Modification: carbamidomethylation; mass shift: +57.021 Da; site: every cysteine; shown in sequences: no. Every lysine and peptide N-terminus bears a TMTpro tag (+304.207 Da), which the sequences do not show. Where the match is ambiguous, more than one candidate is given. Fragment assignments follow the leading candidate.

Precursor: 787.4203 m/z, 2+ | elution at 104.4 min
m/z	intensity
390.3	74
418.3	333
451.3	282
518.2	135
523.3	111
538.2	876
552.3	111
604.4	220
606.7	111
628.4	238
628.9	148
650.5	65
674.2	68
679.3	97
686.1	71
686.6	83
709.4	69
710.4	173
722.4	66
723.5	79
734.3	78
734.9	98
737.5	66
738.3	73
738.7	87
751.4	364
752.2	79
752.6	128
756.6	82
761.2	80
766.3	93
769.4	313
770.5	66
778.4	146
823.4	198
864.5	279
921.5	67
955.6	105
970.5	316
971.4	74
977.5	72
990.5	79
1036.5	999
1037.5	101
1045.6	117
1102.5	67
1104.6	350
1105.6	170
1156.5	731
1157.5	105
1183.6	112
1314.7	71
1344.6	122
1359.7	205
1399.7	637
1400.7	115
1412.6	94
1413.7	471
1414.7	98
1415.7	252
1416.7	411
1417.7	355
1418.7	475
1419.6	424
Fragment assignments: y4 = 538.2, y6 = 710.4, y7 = 823.4, y8 = 970.5, y9 = 1156.5, b1 = 418.3, b2 = 604.4, b3 = 751.4, b4 = 864.5, b5 = 921.5, b6 = 1036.5, b7 = 1183.6, b9 = 1399.7, a1 = 390.3, a3 = 723.5, p-H2O²⁺ = 778.4, y8 iso1 = 971.4, b6 iso1 = 1037.5, y9 iso1 = 1157.5, b9 iso1 = 1400.7
Leading candidate: LWFLGDFTDR (confident)
Calculated mass: 1572.8261 Da
Mass error: -0.0 ppm
Matched intensity: 47%
Backbone bonds with an ion: 8 of 9
Measured neutral mass: 1572.826 Da
Stretches of unproven order: T8-D9

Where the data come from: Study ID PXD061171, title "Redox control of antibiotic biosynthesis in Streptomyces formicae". Material from Streptomyces formicae was analysed. Proteolysis was carried out with trypsin. Note that the data were acquired on Orbitrap Eclipse with CID fragmentation. The fragment scans are low resolution (about ±0.5 m/z).